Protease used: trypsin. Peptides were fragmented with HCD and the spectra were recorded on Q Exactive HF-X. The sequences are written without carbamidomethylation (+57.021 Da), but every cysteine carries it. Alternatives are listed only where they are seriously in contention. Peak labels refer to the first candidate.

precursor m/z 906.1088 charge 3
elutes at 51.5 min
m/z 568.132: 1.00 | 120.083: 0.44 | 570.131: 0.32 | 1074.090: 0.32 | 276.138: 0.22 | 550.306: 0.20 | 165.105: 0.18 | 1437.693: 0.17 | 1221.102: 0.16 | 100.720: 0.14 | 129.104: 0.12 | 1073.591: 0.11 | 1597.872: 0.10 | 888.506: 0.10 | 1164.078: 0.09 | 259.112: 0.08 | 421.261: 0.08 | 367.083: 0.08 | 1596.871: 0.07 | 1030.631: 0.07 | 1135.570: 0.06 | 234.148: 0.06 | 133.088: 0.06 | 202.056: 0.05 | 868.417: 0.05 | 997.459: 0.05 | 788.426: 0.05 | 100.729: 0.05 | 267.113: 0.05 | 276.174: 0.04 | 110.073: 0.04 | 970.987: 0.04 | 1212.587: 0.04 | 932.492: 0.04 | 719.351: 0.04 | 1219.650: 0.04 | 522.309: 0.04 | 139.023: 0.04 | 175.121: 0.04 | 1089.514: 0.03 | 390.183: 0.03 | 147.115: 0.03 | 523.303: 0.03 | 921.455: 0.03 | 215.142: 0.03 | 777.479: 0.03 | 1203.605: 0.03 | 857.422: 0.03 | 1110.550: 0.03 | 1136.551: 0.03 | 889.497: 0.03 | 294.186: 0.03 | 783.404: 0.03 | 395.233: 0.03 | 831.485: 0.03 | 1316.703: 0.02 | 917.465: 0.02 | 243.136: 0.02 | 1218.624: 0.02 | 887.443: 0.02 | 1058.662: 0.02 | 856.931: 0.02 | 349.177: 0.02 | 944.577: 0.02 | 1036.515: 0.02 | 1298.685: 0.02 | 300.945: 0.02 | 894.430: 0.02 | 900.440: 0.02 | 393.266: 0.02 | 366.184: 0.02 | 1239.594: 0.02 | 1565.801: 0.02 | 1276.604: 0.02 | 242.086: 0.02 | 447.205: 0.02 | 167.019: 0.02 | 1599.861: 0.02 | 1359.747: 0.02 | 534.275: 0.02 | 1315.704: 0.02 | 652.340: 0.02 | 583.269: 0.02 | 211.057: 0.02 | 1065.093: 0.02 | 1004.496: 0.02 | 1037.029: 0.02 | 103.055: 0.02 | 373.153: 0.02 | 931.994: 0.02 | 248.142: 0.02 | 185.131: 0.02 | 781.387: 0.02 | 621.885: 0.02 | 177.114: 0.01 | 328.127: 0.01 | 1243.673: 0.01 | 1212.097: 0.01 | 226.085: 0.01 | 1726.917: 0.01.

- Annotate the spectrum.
  120.083 → imm F
129.104 → y1-H2O
147.115 → y1
248.142 → a2
259.112 → b2-NH3
276.138 → b2
276.174 → y2-H2O
294.186 → y2
373.153 → b3-NH3
390.183 → b3
395.233 → y3
447.205 → b4
652.340 → y5
719.351 → y12²⁺
781.387 → y6
783.404 → y13²⁺
856.931 → y14²⁺
868.417 → y7
900.440 → precursor-NH3³⁺
921.455 → y15²⁺
970.987 → y16²⁺
997.459 → y8
1036.515 → y17²⁺
1110.550 → y9
1135.570 → y19²⁺
1164.078 → y20²⁺
1212.097 → y21-H2O²⁺
1212.587 → y21-NH3²⁺
1221.102 → y21²⁺
1239.594 → y10
1276.604 → b22-H2O²⁺
1437.693 → y12
1565.801 → y13

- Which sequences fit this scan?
  FQNGPTMVEFKPTEIESEEQTFK
Match confidence: very strong
Also possible: n/a

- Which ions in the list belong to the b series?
  b2, b3 and b4.

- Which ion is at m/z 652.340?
  The ion observed at m/z 652.340 is y5. It represents the last 5 residues (EQTFK), charge 1+.

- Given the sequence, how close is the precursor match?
  The calculated m/z equals 906.0985; accordingly, the error equals +11.3 ppm.